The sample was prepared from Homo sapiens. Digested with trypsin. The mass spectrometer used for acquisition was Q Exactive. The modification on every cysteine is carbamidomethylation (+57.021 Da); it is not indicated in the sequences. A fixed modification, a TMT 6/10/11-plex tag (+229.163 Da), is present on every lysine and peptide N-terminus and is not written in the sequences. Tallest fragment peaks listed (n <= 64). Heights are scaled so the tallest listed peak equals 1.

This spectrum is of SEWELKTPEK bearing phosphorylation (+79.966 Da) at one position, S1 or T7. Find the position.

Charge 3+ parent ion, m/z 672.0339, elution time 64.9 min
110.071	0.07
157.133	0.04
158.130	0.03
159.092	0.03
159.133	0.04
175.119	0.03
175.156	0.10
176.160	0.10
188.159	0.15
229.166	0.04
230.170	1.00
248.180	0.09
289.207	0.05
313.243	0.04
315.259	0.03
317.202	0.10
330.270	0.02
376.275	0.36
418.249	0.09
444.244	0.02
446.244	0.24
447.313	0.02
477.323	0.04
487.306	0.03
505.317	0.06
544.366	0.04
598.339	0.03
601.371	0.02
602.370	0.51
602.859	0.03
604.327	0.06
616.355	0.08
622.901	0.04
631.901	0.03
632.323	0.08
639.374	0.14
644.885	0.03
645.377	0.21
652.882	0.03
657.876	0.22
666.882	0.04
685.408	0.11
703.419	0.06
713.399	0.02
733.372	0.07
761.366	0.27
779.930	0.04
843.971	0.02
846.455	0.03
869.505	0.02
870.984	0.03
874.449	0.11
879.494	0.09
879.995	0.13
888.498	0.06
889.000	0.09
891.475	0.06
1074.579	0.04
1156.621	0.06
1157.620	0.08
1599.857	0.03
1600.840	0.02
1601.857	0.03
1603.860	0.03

The modified site is T7, giving SEWELKT[Phospho]PEK. A fit to b2+ at 446.244, b4+ at 761.366 and b5+ at 874.449 is obtained with T7 and not with S1.

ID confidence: 0.99
Annotated peaks: 159.092 = imm(W), 230.170 = intact tag, 289.207 = a1+, 317.202 = b1+, 376.275 = y1+, 418.249 = a2+, 446.244 = b2+, 487.306 = y2-H2O+, 505.317 = y2+, 602.370 = y3+, 604.327 = a3+, 616.355 = b6++, 632.323 = b3+, 639.374 = p-H3PO4+++, 657.876 = b7-H3PO4++, 685.408 = y4-H3PO4+, 733.372 = a4+, 761.366 = b4+, 846.455 = a5+, 874.449 = b5+